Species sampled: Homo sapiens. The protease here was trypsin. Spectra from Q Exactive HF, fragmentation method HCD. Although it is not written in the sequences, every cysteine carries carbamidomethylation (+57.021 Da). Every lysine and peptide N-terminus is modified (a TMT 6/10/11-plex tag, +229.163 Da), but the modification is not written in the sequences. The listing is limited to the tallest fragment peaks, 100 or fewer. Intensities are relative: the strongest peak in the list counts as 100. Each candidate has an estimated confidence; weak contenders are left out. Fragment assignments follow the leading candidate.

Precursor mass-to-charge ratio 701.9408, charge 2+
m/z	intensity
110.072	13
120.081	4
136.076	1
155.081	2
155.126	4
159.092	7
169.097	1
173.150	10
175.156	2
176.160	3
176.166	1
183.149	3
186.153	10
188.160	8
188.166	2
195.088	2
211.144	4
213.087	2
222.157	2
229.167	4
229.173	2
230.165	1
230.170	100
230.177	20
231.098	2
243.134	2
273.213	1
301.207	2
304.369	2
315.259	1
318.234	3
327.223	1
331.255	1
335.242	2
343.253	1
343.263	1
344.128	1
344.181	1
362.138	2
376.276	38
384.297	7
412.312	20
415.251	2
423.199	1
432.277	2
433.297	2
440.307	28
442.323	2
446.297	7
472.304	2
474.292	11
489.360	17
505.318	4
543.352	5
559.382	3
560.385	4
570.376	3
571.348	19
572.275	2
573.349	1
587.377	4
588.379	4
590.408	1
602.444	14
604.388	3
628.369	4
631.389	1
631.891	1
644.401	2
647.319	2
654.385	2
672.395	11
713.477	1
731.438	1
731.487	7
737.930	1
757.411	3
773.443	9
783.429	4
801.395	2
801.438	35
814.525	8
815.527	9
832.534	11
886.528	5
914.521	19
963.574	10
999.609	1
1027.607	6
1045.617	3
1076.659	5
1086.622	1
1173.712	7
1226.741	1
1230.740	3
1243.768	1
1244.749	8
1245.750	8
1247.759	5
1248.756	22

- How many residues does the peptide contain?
  It contains 8 residues.

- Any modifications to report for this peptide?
  No.

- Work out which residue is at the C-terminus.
  K, lysine.

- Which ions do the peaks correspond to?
  * 376.276 = y1
* 489.360 = y2
* 602.444 = y3
* 731.487 = y4
* 832.534 = y5
* 963.574 = y6
* 1076.659 = y7
* 327.223 = b1
* 440.307 = b2
* 571.348 = b3
* 672.395 = b4
* 801.438 = b5
* 914.521 = b6
* 1027.607 = b7
* 713.477 = y4-18
* 814.525 = y5-18
* 654.385 = b4-18
* 783.429 = b5-18
* 412.312 = a2
* 543.352 = a3
* 644.401 = a4
* 773.443 = a5
* 886.528 = a6
* 999.609 = a7
* 344.128 = int(MTE-18)
* 344.181 = int(TEL)
* 362.138 = int(MTE)
* 230.170 = whole tag

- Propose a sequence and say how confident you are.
  1. PLMTELLK - 99%